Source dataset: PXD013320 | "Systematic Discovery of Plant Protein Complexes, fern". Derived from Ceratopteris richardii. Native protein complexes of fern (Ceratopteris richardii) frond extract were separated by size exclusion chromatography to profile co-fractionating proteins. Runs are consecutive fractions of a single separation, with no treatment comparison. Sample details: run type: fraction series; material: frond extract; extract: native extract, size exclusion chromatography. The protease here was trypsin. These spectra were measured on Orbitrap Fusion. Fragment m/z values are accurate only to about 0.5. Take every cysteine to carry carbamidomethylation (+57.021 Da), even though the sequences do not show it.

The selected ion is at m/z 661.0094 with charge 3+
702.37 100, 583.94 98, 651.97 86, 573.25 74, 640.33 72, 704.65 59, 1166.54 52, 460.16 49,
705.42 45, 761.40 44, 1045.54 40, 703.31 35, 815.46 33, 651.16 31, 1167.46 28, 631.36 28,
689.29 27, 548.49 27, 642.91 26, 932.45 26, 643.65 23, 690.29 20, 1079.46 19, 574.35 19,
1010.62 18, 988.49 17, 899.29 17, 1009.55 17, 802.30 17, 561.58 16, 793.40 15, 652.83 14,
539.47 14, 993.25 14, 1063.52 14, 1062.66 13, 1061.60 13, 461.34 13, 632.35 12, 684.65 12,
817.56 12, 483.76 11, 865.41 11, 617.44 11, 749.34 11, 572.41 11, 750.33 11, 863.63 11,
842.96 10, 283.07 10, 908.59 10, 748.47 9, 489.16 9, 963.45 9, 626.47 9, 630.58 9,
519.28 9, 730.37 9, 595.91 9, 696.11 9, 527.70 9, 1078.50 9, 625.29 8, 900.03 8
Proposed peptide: ALLDISHDTEAIEIPSEK (0.99)
Theoretical neutral mass: 1980.0052 Da; Precursor mass error: +0.6 ppm
Ion assignments: 702.37: y6, 583.94: b11++, 573.25: y5, 640.33: b12++, 704.65: b13++, 1166.54: b11, 460.16: y4, 761.40: b14++, 703.31: y6 13C, 815.46: y7, 1167.46: b11 13C, 548.49: b10++, 574.35: y5 13C, 539.47: b10-H2O++, 461.34: y4 13C, 483.76: b9++, 865.41: b8